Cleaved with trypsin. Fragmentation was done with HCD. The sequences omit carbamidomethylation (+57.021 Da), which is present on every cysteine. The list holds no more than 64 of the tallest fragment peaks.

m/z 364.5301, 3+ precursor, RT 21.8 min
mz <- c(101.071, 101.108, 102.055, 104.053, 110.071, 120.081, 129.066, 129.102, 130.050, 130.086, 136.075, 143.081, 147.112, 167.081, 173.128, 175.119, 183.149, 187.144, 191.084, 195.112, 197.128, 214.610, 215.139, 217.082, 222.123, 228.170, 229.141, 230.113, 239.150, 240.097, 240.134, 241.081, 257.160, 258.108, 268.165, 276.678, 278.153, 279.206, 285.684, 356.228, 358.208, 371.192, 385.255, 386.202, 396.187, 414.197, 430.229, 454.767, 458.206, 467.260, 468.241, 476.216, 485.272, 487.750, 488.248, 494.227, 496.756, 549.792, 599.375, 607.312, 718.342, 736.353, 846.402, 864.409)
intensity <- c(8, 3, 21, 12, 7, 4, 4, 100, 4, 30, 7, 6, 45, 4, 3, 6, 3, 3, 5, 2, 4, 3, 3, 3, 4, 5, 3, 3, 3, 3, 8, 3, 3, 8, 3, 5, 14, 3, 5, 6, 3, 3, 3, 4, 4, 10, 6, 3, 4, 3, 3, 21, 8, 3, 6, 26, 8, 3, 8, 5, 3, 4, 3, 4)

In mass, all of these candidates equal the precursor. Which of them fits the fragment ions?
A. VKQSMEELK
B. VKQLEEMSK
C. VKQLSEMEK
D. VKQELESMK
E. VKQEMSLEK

D fits best.

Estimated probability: 99%
Annotation: 147.112 is y1 | 278.153 is y2 | 494.227 is y4 | 607.312 is y5 | 736.353 is y6 | 864.409 is y7 | 496.756 is y8(2+) | 228.170 is b2 | 356.228 is b3 | 485.272 is b4 | 129.102 is y1-H2O | 130.086 is y1-NH3 | 476.216 is y4-H2O | 718.342 is y6-H2O | 846.402 is y7-H2O | 487.750 is y8-H2O(2+) | 488.248 is y8-NH3(2+) | 467.260 is b4-H2O | 468.241 is b4-NH3 | 217.082 is int(ES) | 230.113 is int(QE-CO) | 240.097 is int(QE-H2O) | 257.160 is int(KQ) | 258.108 is int(QE) | 371.192 is int(QEL) | 386.202 is int(KQE) | 101.071 is imm. Q | 101.108 is imm. K | 102.055 is imm. E | 104.053 is imm. M